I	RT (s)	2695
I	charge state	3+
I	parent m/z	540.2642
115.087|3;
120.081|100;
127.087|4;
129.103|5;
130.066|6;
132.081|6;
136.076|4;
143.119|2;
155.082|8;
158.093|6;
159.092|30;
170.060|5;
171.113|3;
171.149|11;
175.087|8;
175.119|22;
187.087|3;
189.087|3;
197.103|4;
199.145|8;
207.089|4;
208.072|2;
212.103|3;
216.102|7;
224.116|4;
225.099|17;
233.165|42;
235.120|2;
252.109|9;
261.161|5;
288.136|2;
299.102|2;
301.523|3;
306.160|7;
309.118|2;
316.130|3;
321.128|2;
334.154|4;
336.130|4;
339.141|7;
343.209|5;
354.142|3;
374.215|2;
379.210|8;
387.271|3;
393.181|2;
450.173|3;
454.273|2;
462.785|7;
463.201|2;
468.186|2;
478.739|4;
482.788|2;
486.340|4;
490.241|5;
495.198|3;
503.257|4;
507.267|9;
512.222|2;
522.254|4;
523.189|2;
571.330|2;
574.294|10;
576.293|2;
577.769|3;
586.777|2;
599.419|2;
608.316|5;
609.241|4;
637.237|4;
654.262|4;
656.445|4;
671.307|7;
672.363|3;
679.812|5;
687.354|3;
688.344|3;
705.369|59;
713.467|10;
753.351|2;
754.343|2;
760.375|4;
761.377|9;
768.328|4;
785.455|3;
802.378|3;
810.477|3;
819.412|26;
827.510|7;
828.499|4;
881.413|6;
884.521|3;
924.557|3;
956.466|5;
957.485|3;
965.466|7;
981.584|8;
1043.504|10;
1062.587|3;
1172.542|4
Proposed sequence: LFWESHNPTQGFR
Reliability: almost certain
Could also be: n/a
Mods: none | Precursor mass error: +1.2 ppm | Cleavages seen: 11 of 12 | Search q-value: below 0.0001 | Protein match: Peptide methionine sulfoxide reductase MsrA (msrA, A0ABY6IAP6) | Protein positions: 116-128 | Precursor neutral mass: 1617.771 Da | Residues the ladder does not order: G11-F12
Explained peaks: 175.119 = y(1)+; 379.210 = y(3)+; 507.267 = y(4)+; 608.316 = y(5)+; 705.369 = y(6)+; 819.412 = y(7)+; 956.466 = y(8)+; 478.739 = y(8)++; 1043.504 = y(9)+; 522.254 = y(9)++; 1172.542 = y(10)+; 586.777 = y(10)++; 679.812 = y(11)++; 753.351 = y(12)++; 261.161 = b(2)+; 158.093 = y(1)-NH3+; 490.241 = y(4)-NH3+; 687.354 = y(6)-H2O+; 688.344 = y(6)-NH3+; 802.378 = y(7)-NH3+; 577.769 = y(10)-H2O++; 671.307 = y(11)-NH3++; 233.165 = a(2)+; 197.103 = internal-SH-CO; 207.089 = internal-SH-H2O; 212.103 = internal-NP; 224.116 = internal-HN-CO; 225.099 = internal-SH; 252.109 = internal-HN; 288.136 = internal-WE-CO; 306.160 = internal-FW-CO; 316.130 = internal-WE; 334.154 = internal-FW; 336.130 = internal-ESH-H2O; 339.141 = internal-SHN; 354.142 = internal-ESH; 463.201 = internal-FWE; 468.186 = internal-ESHN; 120.081 = Imm-F; 159.092 = Imm-W

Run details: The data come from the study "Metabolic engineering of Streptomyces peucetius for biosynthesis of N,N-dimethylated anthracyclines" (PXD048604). The sample derives from Streptomyces peucetius subsp. caesius. The digesting enzyme was trypsin. The spectra come from Q Exactive HF, and fragmentation was by HCD.